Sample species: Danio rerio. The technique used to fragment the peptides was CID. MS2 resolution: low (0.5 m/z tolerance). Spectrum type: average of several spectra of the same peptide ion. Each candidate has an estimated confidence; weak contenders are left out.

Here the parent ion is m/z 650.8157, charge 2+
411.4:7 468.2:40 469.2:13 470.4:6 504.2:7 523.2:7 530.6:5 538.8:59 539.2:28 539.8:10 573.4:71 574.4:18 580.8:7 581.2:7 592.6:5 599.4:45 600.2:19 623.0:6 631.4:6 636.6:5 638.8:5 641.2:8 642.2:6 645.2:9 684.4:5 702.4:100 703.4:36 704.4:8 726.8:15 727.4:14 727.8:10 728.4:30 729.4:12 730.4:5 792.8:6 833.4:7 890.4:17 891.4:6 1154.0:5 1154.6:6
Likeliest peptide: E(pyro)IWGMEPSLEK (confidence 0.99)
Modified residues: cyclisation to pyroglutamate on E1 | Chemical formula: C59H89N13O18S | Share of listed intensity explained: 70% | Bond coverage: 6 of 10 | Residues the ladder does not order: E1-I2, P7-E10
Annotation: 702.4 y6 | 573.4 y5 | 538.8 y9(2+) | 599.4 b5 | 468.2 b4 | 703.4 y6 iso1 | 728.4 b6 | 574.4 y5 iso1 | 890.4 y8 | 469.2 b4 iso1 | 729.4 b6 iso1 | 411.4 b3 | 833.4 y7 | 581.2 b5-H2O | 1154.6 b10 | 891.4 y8 iso1 | 684.4 y6-H2O